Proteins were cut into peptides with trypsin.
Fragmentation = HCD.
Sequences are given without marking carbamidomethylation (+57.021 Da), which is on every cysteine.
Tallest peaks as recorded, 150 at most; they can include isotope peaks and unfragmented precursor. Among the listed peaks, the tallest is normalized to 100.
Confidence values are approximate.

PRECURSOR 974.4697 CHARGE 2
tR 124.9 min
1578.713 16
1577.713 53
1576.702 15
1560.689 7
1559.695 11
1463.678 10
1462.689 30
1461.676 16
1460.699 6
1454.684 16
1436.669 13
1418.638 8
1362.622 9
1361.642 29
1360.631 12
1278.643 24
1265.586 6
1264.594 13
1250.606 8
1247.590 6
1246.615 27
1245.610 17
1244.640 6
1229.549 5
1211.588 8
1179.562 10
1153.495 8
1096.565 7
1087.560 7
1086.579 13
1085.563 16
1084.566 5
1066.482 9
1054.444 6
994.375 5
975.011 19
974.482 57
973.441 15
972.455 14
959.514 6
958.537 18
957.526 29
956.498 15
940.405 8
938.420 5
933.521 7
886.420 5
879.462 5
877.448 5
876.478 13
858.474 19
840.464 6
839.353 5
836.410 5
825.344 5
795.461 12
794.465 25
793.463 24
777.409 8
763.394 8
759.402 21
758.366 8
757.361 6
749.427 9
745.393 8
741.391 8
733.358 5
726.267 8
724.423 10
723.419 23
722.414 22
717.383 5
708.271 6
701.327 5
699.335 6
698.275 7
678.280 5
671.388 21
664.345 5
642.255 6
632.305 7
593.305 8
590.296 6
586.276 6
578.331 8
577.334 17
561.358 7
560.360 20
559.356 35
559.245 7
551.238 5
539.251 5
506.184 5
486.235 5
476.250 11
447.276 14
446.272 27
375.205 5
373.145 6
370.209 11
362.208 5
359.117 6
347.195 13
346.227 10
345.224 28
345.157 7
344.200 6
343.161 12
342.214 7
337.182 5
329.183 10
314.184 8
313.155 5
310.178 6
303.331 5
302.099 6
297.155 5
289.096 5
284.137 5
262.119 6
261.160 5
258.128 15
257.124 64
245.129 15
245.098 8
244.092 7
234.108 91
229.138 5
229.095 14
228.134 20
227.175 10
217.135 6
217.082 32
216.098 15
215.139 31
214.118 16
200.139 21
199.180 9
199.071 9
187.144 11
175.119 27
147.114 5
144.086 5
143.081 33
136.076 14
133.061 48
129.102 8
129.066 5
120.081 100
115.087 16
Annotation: y1 +N = 133.061, y2 +T = 234.108, y3 +L = 347.195, b2 +LL = 227.175, b8 = 777.409, b9 +V = 876.478, b10 +G = 933.521, b11 +Y = 1096.565, b12 +D = 1211.588, b15 +EGG = 1454.684, y2-H2O = 216.098, y2-NH3 = 217.082, y3-H2O = 329.183, y4-H2O = 476.250, y6-H2O = 590.296, y10-H2O = 1054.444, y11-H2O = 1153.495, b8-H2O = 759.402, b9-H2O = 858.474, b15-H2O = 1436.669, a2 = 199.180, internal EGG = 244.092, internal GGF = 262.119, internal DEG = 302.099, internal DEGG = 359.117, internal FLT = 362.208, internal GGFL = 375.205, F immonium = 120.081, Y immonium = 136.076
What it could be:
* LLGTTAGYVGYDEGGFLTN (firm, 99%)
PTMs: none
Chemical formula: C88H130N20O30
Theoretical neutral mass: 1946.9262 Da
Intensity explained: 26%
Bonds covered: 10 of 18
Observed mass: 1946.925 Da
Peptide ends: one end was not made by the enzyme
Residues the ladder does not order: G3-Y8, E13-G15